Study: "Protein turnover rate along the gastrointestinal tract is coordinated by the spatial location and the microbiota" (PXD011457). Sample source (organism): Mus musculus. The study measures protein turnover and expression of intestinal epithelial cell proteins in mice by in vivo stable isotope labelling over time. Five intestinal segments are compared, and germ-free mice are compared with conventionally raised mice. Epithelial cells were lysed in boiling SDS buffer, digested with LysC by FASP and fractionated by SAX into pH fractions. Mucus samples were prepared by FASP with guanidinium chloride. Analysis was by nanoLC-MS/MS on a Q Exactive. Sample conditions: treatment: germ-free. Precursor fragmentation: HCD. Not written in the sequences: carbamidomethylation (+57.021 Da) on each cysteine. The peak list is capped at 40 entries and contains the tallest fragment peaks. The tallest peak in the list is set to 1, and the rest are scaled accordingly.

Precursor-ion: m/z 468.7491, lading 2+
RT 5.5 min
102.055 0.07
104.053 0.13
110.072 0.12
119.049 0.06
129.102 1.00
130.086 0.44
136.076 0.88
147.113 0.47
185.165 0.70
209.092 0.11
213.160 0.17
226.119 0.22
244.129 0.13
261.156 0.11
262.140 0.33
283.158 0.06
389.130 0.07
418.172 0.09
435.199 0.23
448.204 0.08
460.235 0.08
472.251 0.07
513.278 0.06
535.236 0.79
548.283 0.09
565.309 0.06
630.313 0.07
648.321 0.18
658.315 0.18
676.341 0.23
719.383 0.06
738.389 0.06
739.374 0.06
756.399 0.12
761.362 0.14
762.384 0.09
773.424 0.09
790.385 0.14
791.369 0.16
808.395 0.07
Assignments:
y1-18	129.102
imm. Y	136.076
y1	147.113
y1-17	130.086
b3	435.199
b5	676.341
b6	790.385
y2-17	244.129
y6-17	756.399
y2	261.156
b3-17	418.172
y6	773.424
b4	548.283
precursor-17^2+	460.235
int DRLQ	513.278
Peptide candidates:
* YDRLQNK (almost certain)
Error: +1.2 ppm | Explained intensity: 50% | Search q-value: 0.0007 | Source protein: Xanthine dehydrogenase/oxidase (Xdh, Q00519) | Location: 61-67 | Protein's organism: Mus musculus | Precursor neutral mass: 935.484 Da | Order taken from the database: D2-R3